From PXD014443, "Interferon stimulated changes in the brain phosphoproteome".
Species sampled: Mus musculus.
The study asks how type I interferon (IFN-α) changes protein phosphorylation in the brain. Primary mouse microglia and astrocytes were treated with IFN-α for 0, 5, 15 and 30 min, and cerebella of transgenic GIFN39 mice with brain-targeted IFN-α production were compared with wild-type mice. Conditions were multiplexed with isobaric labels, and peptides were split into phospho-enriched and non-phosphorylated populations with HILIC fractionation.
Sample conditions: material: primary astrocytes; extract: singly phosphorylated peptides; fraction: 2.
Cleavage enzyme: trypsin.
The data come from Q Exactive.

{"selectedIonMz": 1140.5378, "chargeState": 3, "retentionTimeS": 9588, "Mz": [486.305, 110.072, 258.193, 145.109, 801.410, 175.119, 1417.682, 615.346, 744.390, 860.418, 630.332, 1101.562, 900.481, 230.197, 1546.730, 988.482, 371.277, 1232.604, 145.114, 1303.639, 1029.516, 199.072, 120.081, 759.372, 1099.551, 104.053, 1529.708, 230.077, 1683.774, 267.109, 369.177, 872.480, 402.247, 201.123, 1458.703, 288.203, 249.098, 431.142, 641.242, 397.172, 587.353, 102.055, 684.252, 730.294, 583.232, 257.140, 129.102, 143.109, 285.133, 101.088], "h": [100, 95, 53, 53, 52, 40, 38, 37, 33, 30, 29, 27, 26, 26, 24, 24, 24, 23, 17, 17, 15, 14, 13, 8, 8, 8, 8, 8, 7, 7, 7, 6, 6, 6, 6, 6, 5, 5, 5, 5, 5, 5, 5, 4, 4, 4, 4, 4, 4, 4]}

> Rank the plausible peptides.
[+144.1021]-IIDEEGVESINDMFHENAMLQTENNNLR 0.99

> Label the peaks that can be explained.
[(486.305, "b3"), (110.072, "immonium H"), (258.193, "b1"), (145.109, "whole tag"), (801.410, "b6"), (175.119, "y1"), (1417.682, "y12"), (615.346, "b4"), (744.390, "b5"), (860.418, "y7"), (630.332, "y5"), (1101.562, "y9"), (900.481, "b7"), (230.197, "a1"), (1546.730, "y13"), (988.482, "y8"), (371.277, "b2"), (1232.604, "y10"), (1303.639, "y11"), (1029.516, "b8"), (120.081, "immonium F"), (759.372, "y6"), (104.053, "immonium M"), (1529.708, "y13-17"), (230.077, "ND internal"), (1683.774, "y14"), (267.109, "HE internal"), (872.480, "a7"), (402.247, "y3"), (201.123, "SI internal"), (1458.703, "b12"), (288.203, "y2"), (249.098, "HE-18 internal"), (431.142, "DEEG internal"), (587.353, "a4"), (102.055, "immonium E"), (257.140, "FH-28 internal"), (285.133, "FH internal")]

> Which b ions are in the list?
b1, b2, b3, b4, b5, b6, b7, b8 and b12.

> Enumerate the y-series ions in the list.
y1, y2, y3, y5, y6, y7, y8, y9, y10, y11, y12, y13 and y14.

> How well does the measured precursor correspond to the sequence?
Compared with the calculated m/z (1140.5370), the error amounts to +0.7 ppm.